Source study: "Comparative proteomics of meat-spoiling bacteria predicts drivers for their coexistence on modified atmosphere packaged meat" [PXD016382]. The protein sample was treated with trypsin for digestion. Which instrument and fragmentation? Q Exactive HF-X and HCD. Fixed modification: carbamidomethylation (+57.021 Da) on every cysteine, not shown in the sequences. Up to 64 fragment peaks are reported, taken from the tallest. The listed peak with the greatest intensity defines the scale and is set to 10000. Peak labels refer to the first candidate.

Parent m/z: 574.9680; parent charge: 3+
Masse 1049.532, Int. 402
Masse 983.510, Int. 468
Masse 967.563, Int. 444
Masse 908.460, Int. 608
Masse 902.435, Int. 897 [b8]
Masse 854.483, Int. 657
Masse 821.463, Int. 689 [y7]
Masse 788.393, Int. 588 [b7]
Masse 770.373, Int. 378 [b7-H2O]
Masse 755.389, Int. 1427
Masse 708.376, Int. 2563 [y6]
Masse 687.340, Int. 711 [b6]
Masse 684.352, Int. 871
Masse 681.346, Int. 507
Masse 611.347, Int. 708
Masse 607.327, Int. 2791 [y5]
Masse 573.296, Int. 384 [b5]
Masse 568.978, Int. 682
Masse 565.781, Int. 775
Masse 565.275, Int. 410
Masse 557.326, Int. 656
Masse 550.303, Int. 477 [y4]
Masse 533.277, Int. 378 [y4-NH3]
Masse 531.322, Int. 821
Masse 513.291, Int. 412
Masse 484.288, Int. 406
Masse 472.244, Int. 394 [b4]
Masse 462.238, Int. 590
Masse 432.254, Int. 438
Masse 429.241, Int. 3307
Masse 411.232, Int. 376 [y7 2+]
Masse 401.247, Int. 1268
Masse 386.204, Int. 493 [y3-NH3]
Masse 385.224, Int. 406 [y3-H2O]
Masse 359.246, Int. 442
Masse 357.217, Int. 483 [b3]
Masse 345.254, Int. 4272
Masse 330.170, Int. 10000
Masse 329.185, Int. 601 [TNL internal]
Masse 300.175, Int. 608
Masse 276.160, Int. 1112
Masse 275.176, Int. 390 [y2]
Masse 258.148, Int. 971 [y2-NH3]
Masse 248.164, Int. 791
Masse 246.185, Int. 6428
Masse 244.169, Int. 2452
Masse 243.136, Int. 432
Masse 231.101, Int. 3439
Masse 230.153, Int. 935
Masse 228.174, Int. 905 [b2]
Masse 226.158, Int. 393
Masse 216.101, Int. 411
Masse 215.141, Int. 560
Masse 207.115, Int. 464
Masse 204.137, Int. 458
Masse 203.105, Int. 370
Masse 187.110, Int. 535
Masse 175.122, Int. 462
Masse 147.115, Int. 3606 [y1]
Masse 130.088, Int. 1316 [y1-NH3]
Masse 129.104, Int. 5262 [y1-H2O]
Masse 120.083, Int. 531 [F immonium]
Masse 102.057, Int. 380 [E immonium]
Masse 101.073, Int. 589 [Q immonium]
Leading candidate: KVEDTNTNLTGFQQK, probability 99%
PTMs: none
Precursor mass error: +13.8 ppm
Share of listed intensity explained: 34%
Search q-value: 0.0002
Taxon: Carnobacterium maltaromaticum
Stretches of unproven order: K1-V2, F12-Q13
Probable second peptide in the scan: IRQDNGALDKYSITK [z=3] - y2 = 248.164; y5 = 611.347; b6 = 684.352; b7 = 755.389; y8 = 967.563; b9 = 983.510